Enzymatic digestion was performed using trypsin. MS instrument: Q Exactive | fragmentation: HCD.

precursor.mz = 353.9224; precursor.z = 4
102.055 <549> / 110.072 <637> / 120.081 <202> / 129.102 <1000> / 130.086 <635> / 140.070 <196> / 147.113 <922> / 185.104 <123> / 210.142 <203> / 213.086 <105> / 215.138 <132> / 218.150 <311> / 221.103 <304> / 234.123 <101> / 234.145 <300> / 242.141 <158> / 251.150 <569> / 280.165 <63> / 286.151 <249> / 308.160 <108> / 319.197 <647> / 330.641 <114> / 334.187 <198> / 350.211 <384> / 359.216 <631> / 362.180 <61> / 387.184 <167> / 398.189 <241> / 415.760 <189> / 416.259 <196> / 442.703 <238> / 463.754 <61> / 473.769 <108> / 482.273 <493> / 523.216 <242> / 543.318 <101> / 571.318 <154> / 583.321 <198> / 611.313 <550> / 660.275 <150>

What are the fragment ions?
147.113: y1
234.145: y2
523.216: y4
660.275: y5
330.641: y5++
387.184: y6++
251.150: b2
398.189: b3
129.102: y1-H2O
130.086: y1-NH3
442.703: y7-H2O++
334.187: b3-CH4SO
102.055: Imm-E
110.072: Imm-H

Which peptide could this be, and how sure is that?
1. LHM(+15.99)LELHC(+57.02)ESK (0.99)